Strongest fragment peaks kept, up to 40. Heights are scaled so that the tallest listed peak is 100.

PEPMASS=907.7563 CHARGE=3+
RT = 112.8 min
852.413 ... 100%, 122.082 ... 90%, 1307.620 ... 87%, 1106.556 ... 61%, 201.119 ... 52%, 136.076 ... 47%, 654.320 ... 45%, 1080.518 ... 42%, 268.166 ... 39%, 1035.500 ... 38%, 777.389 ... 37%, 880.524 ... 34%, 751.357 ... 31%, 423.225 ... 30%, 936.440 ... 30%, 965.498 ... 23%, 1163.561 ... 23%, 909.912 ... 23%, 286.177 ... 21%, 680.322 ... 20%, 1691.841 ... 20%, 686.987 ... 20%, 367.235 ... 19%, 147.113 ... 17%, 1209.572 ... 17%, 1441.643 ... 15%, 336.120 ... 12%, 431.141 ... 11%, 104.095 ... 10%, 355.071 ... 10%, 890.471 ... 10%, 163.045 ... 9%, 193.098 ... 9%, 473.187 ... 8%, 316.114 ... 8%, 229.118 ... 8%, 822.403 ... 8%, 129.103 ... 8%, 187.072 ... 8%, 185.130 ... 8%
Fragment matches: 129.103 [y1-H2O]; 136.076 [imm Y]; 147.113 [y1]; 187.072 [DA internal]; 201.119 [a2]; 229.118 [b2]; 268.166 [ITA-H2O internal]; 286.177 [ITA internal]; 316.114 [DAE internal]; 336.120 [GYD internal]; 423.225 [y3]; 431.141 [DAED internal]; 473.187 [b4]; 680.322 [y5]; 751.357 [y6]; 822.403 [b7]; 852.413 [y7]; 936.440 [b8]; 965.498 [y8]; 1035.500 [b9]; 1080.518 [y9]; 1106.556 [b10]; 1163.561 [b11]; 1209.572 [y10]; 1441.643 [b13]
Peptide call: DIDEVIHNVAGYDAEDITAEQFEK (0.99)
Molecular formula: C118H177N29O45; Error: +0.6 ppm; Matched intensity: 61%; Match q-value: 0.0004; Neutral mass: 2720.247 Da

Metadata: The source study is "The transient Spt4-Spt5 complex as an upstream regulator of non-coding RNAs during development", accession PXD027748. The sample comes from Paramecium tetraurelia. Recorded for this sample: material: whole-cell extract; time: beginning of sexual cycle (meiosis); medium: WGP medium, then starved; extract: anti-FLAG immunoprecipitate. Proteins were subjected to digestion with trypsin. Acquisition instrument: Q Exactive.